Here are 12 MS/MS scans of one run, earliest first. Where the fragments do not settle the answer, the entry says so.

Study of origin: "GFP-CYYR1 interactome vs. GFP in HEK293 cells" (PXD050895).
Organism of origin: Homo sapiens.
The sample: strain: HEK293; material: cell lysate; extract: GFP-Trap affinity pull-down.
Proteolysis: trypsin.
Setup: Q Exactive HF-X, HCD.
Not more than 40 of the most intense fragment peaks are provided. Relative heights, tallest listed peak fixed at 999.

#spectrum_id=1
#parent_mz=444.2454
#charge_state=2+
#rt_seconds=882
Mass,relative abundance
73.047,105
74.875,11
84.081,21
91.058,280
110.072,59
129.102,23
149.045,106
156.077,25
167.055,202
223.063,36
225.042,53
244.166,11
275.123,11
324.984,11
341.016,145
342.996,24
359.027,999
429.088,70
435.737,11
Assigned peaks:
244.166 y2
129.102 y1-18
435.737 precursor-17(2+)
84.081 imm K-17
Ranked matches: {"KEEKEPK": 0.60}

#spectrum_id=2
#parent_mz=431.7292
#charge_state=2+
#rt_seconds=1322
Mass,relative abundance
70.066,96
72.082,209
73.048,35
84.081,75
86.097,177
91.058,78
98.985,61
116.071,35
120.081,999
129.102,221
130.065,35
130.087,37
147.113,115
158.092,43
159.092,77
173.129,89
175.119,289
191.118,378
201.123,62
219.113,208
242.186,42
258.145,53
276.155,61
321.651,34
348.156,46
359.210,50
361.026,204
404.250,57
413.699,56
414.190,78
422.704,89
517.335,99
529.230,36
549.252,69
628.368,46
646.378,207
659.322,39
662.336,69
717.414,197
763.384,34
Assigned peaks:
147.113 y1
276.155 y2
549.252 y5
662.336 y6
763.384 y7
201.123 b2
129.102 y1-18
130.087 y1-17
258.145 y2-18
173.129 a2
72.082 imm V
84.081 imm K-17
86.097 imm L/I
Ranked matches: {"VTISGEEK": 0.99}
PTMs: none
Bonds covered: 5 of 7
Taxon: Homo sapiens
Order not shown by the fragments: S4-E6

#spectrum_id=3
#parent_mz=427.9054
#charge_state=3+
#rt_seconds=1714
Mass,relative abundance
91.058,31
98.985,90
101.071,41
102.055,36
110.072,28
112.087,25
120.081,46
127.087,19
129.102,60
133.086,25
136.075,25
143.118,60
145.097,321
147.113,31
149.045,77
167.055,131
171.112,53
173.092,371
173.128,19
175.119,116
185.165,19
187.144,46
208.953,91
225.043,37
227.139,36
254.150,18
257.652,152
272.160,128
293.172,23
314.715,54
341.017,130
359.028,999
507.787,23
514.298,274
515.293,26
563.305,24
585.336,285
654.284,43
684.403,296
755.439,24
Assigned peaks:
175.119 y1
314.715 y5(2+)
507.787 y8(2+)
654.284 b5
101.071 imm Q
102.055 imm E
112.087 imm R-17
Ranked matches: {"(-17.03)-QREQEIALRR": 0.90}
PTMs: cyclisation to pyroglutamate on the N-terminus
Bonds covered: 3 of 9
Taxon: Homo sapiens
Order not shown by the fragments: Q1-R2, E3-E5, I6-R9

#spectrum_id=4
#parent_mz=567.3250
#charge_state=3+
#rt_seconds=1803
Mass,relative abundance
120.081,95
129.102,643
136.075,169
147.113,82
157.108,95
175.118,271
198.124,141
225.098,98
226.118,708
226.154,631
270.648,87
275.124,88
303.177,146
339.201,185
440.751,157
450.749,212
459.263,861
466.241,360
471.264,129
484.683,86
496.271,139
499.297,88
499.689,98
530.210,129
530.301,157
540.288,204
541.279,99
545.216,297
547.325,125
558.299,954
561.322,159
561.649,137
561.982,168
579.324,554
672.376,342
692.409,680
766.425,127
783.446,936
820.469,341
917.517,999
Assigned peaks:
175.118 y1
303.177 y3
466.241 y4
579.324 y5
692.409 y6
820.469 y7
917.517 y8
459.263 y8(2+)
471.264 b4
558.299 b5
783.446 b7
440.751 b8(2+)
561.322 b10(2+)
157.108 y1-18
450.749 y8-17(2+)
540.288 b5-18
270.648 b5-18(2+)
766.425 b7-17
496.271 b9-17(2+)
530.301 a5
561.649 precursor-17(3+)
198.124 internal-PQ-28
226.118 internal-PQ
226.154 internal-PK
339.201 internal-PQI
136.075 imm Y
561.982 precursor-17(3+) iso1
Ranked matches: {"RQVSSPKPQIIYGAR": 0.99}
PTMs: none
Bonds covered: 9 of 14
Taxon: Homo sapiens
Order not shown by the fragments: R1-S4, P6-K7, G13-A14

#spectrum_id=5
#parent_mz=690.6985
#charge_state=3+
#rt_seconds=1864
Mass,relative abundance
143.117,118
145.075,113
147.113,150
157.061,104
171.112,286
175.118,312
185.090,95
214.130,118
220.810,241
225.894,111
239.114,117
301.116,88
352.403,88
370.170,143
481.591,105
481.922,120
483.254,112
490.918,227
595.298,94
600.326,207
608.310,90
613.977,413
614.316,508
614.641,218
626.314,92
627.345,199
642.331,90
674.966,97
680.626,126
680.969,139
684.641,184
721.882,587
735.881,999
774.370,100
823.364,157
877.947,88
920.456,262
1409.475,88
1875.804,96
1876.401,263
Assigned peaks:
600.326 y6
214.130 b2
735.881 b15(2+)
920.456 b19(2+)
370.170 internal-PSQG
483.254 internal-PSQGL
Ranked matches: {"GRPPRTPSGSHSGPVPSQGLV": 0.60}

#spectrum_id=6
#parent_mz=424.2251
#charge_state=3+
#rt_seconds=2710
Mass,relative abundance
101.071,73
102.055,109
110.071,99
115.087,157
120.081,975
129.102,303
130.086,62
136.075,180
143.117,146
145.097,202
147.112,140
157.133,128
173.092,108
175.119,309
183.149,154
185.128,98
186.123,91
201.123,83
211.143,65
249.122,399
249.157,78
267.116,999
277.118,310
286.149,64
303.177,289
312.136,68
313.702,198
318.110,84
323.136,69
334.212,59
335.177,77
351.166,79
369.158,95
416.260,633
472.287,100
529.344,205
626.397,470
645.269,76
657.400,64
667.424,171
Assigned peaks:
175.119 y1
416.260 y3
529.344 y4
657.400 y5
102.055 a1
173.092 a2
101.071 imm Q
Ranked matches: {"EAGMQPQLQIR": 0.85, "EAGMQPQLIQR": 0.05}
The peaks leave doubt about the order of one residue pair.
PTMs: none
Bonds covered: 4 of 10
Taxon: Homo sapiens
Order not shown by the fragments: E1-P6, Q9-I10

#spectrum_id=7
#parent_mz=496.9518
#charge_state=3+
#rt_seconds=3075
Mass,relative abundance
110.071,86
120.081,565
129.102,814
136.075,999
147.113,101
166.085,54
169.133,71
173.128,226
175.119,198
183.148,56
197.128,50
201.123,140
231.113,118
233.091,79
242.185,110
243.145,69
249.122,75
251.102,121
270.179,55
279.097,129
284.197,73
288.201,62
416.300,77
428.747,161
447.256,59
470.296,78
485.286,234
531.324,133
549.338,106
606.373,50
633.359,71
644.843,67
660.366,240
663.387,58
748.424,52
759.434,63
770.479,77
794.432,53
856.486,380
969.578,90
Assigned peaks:
147.113 y1
633.359 y5
856.486 b8
428.747 b8(2+)
969.578 b9
485.286 b9(2+)
129.102 y1-18
242.185 y2-18
201.123 a2
Ranked matches: {"DLSRAVTILEMIK": 0.80}

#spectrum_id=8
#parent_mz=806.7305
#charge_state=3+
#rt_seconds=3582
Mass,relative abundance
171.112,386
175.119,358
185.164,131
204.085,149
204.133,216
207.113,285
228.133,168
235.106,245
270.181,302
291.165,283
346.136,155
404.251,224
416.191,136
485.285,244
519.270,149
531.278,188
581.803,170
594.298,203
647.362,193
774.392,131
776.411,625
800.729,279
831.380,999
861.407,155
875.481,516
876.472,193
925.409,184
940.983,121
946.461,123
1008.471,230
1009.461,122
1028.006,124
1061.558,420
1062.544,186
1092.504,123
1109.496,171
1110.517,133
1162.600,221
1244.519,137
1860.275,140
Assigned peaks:
204.133 y2
291.165 y3
404.251 y4
519.270 y5
647.362 y6
776.411 y7
875.481 y8
1061.558 y9
531.278 y9(2+)
1162.600 y10
581.803 y10(2+)
940.983 y17(2+)
1028.006 y19(2+)
235.106 b2
1008.471 b10
1109.496 b11
346.136 b3-18
1092.504 b11-17
207.113 a2
800.729 precursor-18(3+)
Ranked matches: {"FSESSKEGGVTFTWVEKDISGK": 0.99}
PTMs: none
Bonds covered: 14 of 21
Taxon: Homo sapiens
Order not shown by the fragments: F1-S2, K6-V10, G21-K22

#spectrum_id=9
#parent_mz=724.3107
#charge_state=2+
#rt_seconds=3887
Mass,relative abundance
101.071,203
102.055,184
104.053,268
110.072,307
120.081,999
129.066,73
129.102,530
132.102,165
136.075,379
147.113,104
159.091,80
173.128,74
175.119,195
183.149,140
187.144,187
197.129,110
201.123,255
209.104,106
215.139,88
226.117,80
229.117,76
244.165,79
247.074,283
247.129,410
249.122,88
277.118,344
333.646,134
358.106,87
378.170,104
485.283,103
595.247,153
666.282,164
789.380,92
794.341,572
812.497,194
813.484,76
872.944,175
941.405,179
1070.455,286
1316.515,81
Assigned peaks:
132.102 y1
247.129 y2
378.170 y3
209.104 b2
595.247 b6
666.282 b7
333.646 b7(2+)
794.341 b8
941.405 b9
1070.455 b10
1316.515 b12
229.117 y2-18
247.074 internal-MD
249.122 internal-FE-28
277.118 internal-FE
101.071 imm Q
102.055 imm E
104.053 imm M
110.072 imm H
120.081 imm F
Ranked matches: {"HAVGDDAQFEMDI": 0.99}
PTMs: none
Bonds covered: 8 of 12
Taxon: Homo sapiens
Order not shown by the fragments: H1-A2, V3-D6

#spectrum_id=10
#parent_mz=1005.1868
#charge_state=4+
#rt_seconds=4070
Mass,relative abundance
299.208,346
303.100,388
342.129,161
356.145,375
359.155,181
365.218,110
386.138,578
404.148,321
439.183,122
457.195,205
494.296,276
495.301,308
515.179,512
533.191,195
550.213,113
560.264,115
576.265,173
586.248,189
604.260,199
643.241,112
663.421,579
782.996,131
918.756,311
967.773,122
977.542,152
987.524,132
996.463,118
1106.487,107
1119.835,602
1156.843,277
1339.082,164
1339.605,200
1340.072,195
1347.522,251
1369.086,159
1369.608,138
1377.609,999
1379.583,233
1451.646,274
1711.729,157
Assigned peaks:
365.218 y3
1106.487 y19(2+)
1377.609 y24(2+)
918.756 y24(3+)
967.773 y25(3+)
1119.835 y29(3+)
303.100 b2
404.148 b3
533.191 b4
1369.086 y24-17(2+)
386.138 b3-18
515.179 b4-18
643.241 b5-18
356.145 internal-PEE
359.155 internal-TEQ
457.195 internal-PEET
604.260 internal-PEETF
Ranked matches: {"(+42.01)-METEQPEETFPNTETNGEFGKRPAEDMEEEQAFK": 0.60}

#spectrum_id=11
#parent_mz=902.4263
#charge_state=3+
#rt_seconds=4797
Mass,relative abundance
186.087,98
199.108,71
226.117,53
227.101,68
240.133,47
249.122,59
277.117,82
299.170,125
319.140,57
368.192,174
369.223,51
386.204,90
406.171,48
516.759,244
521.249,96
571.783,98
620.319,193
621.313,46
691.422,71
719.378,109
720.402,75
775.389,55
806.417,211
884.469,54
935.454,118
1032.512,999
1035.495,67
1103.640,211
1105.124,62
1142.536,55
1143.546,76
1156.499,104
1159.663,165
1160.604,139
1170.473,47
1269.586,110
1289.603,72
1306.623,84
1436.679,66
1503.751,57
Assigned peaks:
521.249 y4
620.319 y5
719.378 y6
806.417 y7
935.454 y8
1032.512 y9
516.759 y9(2+)
1289.603 y11
1436.679 y12
775.389 y13(2+)
319.140 b3
406.171 b4
1156.499 b10
1269.586 b11
1143.546 y10-17
571.783 y10-18(2+)
199.108 internal-PE-28
226.117 internal-QP
227.101 internal-PE
249.122 internal-FE-28
277.117 internal-FE
368.192 internal-QKE-18
386.204 internal-QKE
Ranked matches: {"GNFSSFMQKEIFEQPESVVNTMR": 0.99}
PTMs: none
Bonds covered: 11 of 22
Taxon: Homo sapiens
Order not shown by the fragments: G1-F3, S5-E10, E13-Q14, N20-R23

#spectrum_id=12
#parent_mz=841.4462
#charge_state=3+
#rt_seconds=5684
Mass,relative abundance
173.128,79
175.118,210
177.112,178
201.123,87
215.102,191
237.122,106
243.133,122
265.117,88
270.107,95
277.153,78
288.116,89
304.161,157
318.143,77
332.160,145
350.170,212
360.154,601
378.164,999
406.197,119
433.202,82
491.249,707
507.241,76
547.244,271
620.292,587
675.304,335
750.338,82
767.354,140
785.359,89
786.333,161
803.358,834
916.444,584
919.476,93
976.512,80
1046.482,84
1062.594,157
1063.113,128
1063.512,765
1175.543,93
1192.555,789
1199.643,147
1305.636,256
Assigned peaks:
175.118 y1
304.161 y2
750.338 y6
919.476 y15(2+)
201.123 b2
173.128 a2
Ranked matches: {"VTEELLTDNRYLLLVLM(+15.99)DAER": 0.90}
PTMs: oxidation on M17
Bonds covered: 5 of 20
Taxon: Homo sapiens
Order not shown by the fragments: V1-T2, E3-L6, T7-V15, L16-A19